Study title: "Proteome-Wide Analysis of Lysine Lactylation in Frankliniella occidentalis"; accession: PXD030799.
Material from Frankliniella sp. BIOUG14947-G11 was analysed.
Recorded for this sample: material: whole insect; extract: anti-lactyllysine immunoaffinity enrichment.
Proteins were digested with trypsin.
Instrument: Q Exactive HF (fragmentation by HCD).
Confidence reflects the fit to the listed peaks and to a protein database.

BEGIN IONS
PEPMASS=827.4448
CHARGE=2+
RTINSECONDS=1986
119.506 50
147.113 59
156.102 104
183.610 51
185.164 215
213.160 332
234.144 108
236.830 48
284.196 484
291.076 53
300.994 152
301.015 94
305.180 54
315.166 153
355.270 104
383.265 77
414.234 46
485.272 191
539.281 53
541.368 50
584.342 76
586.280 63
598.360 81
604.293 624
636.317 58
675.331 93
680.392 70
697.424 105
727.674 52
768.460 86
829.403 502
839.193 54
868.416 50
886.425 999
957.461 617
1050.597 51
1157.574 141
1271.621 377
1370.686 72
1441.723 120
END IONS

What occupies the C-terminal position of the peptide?
K (lysine).

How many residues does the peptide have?
Peptide length = 17 residues.

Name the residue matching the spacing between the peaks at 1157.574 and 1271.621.
That is a gap of 114.047, so it matches asparagine (N) (residue mass 114.043).

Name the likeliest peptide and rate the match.
VIAVNK(+72.02)AGPGAPSDASK (90%)

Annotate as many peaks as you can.
147.113 is y1, 234.144 is y2, 305.180 is y3, 604.293 is y6, 675.331 is y7, 829.403 is y9, 886.425 is y10, 957.461 is y11, 1157.574 is y12, 1271.621 is y13, 636.317 is y13 2+, 1370.686 is y14, 1441.723 is y15, 213.160 is b2, 284.196 is b3, 383.265 is b4, 697.424 is b6, 768.460 is b7, 1050.597 is b11, 586.280 is y6-H2O, 868.416 is y10-H2O, 680.392 is b6-NH3, 185.164 is a2, 355.270 is a4, 315.166 is int. NK(+72.02), 414.234 is int. VNK(+72.02), 485.272 is int. AVNK(+72.02)

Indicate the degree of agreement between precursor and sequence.
Error +1.0 ppm vs. calculated m/z 827.4440.

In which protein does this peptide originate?
Twitchin isoform X2 (LOC113201767, A0A9C6X3R7, Frankliniella occidentalis), residues 4734 to 4750; the same sequence is also encoded elsewhere (other genes: 1).

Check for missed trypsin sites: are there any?
No.